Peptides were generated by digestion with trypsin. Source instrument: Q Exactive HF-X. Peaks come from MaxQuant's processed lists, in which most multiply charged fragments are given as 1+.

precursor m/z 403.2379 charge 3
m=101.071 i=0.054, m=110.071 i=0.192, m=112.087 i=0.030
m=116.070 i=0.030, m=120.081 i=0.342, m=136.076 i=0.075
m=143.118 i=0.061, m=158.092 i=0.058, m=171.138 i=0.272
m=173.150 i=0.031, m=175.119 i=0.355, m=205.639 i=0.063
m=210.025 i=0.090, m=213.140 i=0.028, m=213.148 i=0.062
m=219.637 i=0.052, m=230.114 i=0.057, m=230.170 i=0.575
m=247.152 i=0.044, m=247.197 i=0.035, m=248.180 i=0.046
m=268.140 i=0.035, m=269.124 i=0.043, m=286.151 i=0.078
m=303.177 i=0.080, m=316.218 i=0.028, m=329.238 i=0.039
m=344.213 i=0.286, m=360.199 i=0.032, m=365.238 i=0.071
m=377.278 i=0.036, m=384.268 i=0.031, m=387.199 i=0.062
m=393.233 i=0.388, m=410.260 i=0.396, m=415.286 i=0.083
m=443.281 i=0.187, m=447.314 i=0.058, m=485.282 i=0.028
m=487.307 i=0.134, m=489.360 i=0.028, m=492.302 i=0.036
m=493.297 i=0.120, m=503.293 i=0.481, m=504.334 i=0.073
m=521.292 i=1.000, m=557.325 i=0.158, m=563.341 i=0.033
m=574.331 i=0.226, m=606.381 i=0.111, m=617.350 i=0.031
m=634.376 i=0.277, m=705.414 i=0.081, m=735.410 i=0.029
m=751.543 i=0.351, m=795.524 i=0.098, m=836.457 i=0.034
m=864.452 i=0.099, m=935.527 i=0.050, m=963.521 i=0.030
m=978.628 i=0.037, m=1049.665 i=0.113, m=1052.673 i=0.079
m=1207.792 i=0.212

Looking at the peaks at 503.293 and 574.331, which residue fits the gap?
Observed 71.038, residue mass 71.037, matched to alanine (A).

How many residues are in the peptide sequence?
8 residues.

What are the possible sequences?
[TMT6plex]-YQLAVTQR
Match confidence: confident, 99%

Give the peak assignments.
y1 +R = 175.119; y2 +Q = 303.177; y4 +VT = 503.293; y5 +A = 574.331; y6²⁺ +L = 344.213; b1 +[TMT6plex]-Y = 393.233; b2 +Q = 521.292; b3 +L = 634.376; b4 +A = 705.414; y1-NH3 = 158.092; y2-NH3 = 286.151; y3-NH3 = 387.199; y4-H2O = 485.282; b3-NH3 = 617.350; a1 = 365.238; a2 = 493.297; a3 = 606.381; internal-TQ = 230.114; immonium Q = 101.071; immonium R-NH3 = 112.087; immonium Y = 136.076; whole tag = 230.170

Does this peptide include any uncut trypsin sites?
No site was missed.

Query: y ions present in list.
y1, y2, y4, y5 and y6.

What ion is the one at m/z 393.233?
m/z 393.233 corresponds to b1, i.e. the first residue (Y), charge 1+.